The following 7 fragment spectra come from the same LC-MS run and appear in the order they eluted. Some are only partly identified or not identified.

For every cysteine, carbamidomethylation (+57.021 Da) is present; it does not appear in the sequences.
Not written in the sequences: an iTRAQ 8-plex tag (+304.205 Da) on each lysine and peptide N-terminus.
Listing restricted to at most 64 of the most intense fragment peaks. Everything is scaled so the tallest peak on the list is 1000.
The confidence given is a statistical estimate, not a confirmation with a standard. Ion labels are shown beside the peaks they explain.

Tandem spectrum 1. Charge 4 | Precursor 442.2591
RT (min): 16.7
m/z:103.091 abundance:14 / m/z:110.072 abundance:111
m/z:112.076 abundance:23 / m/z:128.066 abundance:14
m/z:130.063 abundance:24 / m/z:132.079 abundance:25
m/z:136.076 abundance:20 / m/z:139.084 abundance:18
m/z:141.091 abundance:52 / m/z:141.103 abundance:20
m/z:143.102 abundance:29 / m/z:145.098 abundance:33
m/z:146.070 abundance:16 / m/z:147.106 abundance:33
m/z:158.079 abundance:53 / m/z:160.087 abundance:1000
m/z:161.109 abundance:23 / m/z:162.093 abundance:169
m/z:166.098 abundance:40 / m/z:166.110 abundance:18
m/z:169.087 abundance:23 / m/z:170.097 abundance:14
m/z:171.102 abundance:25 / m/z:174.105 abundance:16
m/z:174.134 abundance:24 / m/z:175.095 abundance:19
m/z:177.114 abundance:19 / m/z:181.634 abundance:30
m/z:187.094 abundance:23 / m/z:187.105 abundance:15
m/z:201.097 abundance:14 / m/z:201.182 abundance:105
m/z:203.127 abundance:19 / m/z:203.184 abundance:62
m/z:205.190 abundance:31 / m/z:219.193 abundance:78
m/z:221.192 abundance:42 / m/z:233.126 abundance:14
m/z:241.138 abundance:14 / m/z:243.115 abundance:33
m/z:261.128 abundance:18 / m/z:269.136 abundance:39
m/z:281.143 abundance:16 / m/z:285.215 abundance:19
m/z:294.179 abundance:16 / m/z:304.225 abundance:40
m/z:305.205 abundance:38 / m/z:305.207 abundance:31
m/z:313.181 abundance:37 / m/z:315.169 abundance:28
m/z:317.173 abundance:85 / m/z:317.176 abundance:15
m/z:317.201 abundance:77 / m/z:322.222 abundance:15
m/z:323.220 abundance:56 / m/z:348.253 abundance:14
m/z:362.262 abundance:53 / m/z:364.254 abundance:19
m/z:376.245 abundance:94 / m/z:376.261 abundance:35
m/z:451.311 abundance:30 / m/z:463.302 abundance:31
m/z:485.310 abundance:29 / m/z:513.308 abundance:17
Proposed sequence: unknown
Measured neutral mass: 1765.007 Da

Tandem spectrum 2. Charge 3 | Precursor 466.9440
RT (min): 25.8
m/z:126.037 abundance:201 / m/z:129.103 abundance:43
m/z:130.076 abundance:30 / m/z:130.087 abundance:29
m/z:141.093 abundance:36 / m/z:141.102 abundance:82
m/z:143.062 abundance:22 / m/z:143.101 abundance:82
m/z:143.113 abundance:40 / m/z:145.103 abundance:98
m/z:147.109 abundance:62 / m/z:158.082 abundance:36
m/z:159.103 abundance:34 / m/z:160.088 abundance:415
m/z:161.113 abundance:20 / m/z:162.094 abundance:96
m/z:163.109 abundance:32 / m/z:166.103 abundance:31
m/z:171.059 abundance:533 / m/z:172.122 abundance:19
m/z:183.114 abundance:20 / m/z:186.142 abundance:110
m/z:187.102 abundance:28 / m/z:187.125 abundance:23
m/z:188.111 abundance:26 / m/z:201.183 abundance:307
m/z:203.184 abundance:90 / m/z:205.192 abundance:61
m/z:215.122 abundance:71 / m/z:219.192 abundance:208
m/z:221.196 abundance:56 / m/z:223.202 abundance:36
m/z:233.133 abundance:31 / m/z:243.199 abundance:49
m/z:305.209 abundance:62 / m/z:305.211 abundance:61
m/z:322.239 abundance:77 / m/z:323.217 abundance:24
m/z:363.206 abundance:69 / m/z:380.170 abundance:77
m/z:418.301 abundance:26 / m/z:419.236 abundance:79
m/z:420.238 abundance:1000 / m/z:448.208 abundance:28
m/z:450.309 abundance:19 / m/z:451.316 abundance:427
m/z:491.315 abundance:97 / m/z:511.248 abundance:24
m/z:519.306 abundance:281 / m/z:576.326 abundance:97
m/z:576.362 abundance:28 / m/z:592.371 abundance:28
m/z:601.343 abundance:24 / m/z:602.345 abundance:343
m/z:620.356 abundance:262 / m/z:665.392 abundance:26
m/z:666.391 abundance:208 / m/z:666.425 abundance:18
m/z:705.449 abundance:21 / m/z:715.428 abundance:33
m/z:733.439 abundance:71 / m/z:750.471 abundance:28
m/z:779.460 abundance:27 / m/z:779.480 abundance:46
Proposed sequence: no confident match
Measured neutral mass: 1397.810 Da

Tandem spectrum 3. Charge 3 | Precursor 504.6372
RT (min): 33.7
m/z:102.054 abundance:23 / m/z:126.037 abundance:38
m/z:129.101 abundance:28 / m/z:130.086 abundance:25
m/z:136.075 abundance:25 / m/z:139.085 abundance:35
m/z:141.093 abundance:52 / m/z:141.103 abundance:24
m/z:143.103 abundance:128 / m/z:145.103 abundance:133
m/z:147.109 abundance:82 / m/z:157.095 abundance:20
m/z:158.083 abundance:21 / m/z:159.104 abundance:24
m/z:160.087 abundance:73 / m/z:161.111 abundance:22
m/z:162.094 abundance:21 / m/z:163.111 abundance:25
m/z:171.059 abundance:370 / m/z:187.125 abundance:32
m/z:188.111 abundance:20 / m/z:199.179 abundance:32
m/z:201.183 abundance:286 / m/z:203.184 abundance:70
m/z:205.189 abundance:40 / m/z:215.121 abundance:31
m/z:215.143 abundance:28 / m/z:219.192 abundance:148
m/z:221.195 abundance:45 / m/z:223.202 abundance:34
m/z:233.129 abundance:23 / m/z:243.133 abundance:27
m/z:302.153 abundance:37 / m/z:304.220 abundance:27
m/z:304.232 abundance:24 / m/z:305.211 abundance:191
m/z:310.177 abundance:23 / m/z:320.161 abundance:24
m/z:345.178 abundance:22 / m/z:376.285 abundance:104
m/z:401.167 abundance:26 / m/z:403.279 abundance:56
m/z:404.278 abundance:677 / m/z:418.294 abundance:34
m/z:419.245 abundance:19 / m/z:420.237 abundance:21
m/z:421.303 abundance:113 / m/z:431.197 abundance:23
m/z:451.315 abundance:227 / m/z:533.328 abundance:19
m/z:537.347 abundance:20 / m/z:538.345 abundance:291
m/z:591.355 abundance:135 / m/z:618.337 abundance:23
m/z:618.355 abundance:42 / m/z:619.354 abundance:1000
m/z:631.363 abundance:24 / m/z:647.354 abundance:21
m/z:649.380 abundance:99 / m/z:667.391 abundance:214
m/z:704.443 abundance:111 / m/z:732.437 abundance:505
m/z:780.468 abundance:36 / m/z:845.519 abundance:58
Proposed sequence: none found
Measured neutral mass: 1510.890 Da

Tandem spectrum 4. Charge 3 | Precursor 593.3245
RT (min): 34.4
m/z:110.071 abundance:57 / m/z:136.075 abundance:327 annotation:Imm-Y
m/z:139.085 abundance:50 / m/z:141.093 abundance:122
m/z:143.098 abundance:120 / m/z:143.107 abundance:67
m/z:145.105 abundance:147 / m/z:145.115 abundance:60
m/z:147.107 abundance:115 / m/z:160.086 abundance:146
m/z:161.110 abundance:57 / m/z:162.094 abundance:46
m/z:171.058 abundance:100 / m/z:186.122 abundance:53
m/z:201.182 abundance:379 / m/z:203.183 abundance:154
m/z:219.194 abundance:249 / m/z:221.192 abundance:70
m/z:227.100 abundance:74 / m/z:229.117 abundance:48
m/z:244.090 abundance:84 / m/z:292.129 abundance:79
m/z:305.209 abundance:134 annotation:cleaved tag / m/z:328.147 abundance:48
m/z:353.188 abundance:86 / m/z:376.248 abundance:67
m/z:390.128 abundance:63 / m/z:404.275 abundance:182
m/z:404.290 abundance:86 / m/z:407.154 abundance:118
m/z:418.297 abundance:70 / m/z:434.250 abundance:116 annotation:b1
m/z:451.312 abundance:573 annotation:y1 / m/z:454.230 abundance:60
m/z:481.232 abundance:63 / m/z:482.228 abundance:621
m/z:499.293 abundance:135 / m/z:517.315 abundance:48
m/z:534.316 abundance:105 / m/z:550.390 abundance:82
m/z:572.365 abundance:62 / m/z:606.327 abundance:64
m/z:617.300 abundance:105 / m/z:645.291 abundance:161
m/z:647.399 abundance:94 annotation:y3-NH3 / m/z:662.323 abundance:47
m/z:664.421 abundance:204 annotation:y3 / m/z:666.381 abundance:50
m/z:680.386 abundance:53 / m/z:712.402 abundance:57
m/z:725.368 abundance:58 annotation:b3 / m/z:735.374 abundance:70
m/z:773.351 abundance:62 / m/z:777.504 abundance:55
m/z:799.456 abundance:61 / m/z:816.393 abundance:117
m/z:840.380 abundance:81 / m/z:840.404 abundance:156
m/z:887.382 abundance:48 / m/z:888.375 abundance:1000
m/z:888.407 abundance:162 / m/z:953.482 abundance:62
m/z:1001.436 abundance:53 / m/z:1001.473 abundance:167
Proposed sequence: EYQELM[+15.9949]NVK (confidence 45%)
Measured neutral mass: 1776.952 Da

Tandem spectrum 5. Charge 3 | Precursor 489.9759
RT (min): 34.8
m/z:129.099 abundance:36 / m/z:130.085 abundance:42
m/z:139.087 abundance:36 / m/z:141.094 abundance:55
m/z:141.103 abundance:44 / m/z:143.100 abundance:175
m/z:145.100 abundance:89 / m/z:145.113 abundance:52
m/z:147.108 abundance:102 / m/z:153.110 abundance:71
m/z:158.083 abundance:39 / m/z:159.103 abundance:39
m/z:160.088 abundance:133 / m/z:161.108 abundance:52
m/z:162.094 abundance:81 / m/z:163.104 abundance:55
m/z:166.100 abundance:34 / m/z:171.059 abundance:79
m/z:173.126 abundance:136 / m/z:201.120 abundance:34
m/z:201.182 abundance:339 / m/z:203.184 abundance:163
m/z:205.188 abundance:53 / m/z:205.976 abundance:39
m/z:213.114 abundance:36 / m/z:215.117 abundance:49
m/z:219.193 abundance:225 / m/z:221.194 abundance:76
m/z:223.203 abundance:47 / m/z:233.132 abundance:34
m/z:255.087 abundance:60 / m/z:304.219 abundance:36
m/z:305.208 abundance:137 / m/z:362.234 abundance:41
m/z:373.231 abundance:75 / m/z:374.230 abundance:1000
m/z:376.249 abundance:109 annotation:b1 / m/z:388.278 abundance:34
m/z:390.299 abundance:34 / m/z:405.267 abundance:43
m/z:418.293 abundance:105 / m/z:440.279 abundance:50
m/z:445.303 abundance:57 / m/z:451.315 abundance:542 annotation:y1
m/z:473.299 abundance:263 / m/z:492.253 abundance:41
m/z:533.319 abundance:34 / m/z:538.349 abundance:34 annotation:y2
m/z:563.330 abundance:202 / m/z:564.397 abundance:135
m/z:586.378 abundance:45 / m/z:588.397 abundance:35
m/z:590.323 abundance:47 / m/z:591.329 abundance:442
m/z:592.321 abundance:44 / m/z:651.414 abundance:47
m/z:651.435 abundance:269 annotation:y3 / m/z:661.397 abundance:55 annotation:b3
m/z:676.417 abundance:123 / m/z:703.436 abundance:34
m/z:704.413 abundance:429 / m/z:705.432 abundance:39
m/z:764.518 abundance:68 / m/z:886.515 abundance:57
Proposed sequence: ARERISK (confidence 25%) / AERRSLK (confidence 25%)
Different peptides fit this precursor.
Measured neutral mass: 1466.906 Da

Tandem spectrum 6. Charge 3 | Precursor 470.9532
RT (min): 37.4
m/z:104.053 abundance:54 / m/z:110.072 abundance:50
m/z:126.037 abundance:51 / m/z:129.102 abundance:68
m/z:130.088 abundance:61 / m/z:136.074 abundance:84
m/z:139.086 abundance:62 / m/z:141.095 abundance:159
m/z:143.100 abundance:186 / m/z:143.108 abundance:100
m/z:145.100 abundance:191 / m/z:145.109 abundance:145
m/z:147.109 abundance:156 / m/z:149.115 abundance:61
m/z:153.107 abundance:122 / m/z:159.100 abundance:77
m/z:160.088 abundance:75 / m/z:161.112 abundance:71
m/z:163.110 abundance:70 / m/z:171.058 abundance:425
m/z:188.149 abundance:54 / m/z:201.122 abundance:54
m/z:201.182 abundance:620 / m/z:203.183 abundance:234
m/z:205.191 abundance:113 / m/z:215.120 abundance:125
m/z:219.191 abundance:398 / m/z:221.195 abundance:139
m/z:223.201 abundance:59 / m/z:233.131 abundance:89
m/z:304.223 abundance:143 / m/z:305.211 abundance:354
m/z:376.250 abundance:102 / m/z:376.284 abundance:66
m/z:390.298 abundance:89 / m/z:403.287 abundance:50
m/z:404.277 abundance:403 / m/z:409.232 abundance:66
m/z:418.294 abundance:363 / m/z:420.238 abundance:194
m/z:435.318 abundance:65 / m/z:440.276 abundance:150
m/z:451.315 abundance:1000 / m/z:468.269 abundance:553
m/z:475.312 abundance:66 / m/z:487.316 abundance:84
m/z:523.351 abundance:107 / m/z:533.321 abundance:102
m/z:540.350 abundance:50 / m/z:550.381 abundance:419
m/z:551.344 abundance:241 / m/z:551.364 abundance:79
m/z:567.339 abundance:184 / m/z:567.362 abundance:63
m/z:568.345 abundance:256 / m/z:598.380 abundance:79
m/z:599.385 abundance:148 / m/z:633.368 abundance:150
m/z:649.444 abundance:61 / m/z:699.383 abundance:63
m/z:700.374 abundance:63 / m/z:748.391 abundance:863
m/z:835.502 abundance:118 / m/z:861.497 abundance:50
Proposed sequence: no reliable match
Measured neutral mass: 1409.838 Da

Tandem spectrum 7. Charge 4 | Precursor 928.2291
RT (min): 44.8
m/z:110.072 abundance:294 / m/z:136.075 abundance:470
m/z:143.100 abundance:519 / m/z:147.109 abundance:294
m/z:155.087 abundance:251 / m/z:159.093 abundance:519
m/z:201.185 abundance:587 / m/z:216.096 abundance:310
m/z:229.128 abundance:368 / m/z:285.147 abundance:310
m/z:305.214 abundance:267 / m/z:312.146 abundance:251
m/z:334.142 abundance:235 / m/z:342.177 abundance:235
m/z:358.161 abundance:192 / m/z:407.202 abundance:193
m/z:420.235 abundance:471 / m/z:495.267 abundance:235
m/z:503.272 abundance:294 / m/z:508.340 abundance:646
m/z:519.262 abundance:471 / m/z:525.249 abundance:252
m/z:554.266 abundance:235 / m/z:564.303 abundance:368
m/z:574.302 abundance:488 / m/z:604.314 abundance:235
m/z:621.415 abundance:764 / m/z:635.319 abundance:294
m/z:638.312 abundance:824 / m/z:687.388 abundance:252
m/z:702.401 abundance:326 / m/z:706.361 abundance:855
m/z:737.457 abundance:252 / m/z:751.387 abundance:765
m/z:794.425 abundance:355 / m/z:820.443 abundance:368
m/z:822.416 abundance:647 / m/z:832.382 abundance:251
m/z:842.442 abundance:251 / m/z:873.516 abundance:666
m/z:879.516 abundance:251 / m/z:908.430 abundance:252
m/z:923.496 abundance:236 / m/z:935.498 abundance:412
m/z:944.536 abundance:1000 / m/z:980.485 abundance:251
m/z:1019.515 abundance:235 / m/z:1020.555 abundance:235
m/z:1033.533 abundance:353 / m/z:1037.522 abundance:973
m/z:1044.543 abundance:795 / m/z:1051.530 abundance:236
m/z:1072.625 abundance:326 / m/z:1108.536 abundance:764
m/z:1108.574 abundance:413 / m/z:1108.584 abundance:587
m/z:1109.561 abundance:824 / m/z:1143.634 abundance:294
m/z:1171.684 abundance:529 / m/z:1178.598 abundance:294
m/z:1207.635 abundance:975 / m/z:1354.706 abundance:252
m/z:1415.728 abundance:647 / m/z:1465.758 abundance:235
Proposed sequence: unidentified
Measured neutral mass: 3708.887 Da

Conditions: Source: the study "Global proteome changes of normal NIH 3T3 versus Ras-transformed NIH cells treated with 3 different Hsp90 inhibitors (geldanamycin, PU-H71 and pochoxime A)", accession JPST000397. In terms of species, the sample is from Mus musculus. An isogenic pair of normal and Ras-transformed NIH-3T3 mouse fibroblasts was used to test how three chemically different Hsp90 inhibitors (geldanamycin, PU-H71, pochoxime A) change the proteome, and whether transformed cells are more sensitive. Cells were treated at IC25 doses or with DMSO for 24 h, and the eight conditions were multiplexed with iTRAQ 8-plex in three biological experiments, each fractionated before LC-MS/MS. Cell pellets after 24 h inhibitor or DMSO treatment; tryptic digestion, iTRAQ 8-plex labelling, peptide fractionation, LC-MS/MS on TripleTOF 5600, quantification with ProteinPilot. Sample conditions: material: cultured fibroblast cells; time: 24 h treatment; medium: DMEM with 10% fetal bovine serum; mixed in run: normal NIH-3T3 and Ras-transformed NIH-3T3 cells treated with vehicle (DMSO), geldanamycin, PU-H71 or pochoxime A. Digestion protease: trypsin. The spectra were recorded on TripleTOF 5600.